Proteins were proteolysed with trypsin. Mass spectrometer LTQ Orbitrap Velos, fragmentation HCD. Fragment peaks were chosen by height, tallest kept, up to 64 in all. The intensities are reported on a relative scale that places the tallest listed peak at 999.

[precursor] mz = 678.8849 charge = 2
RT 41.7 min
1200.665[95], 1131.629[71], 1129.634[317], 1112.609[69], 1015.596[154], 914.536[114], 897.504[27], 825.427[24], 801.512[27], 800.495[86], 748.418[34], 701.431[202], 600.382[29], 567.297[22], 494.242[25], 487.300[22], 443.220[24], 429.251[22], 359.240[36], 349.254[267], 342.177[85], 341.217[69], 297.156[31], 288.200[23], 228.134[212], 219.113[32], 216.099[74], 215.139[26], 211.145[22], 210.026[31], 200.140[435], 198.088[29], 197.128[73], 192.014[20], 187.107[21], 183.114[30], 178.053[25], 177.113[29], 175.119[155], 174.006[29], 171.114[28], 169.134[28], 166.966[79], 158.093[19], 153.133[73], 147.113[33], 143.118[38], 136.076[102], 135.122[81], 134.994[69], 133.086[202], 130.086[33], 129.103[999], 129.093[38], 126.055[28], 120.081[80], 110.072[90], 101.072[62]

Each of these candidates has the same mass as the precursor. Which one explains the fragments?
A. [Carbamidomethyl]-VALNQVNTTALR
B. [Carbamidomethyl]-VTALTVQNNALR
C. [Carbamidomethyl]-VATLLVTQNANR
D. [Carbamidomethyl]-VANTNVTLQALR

The answer is D, [Carbamidomethyl]-VANTNVTLQALR. Matching the b and y ions to the spectrum gives 7 for A, 4 for B, 4 for C and 14 for D.

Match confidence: probable
Peak assignments:
ion	m/z
y1+ +R	175.119
y2+ +L	288.200
y3+ +A	359.240
y4+ +Q	487.300
y5+ +L	600.382
y6+ +T	701.431
y7+ +V	800.495
y8+ +N	914.536
y9+ +T	1015.596
y10+ +N	1129.634
y11+ +A	1200.665
b2+ +[Carbamidomethyl]-VA	228.134
b3+ +N	342.177
b4+ +T	443.220
y1-NH3+	158.093
y8-NH3+	897.504
y10-NH3+	1112.609
a1+	129.103
a2+	200.140
internal-TL-H2O	197.128
internal-NT-H2O	198.088
internal-TL	215.139
internal-NT	216.099
Imm-Q	101.072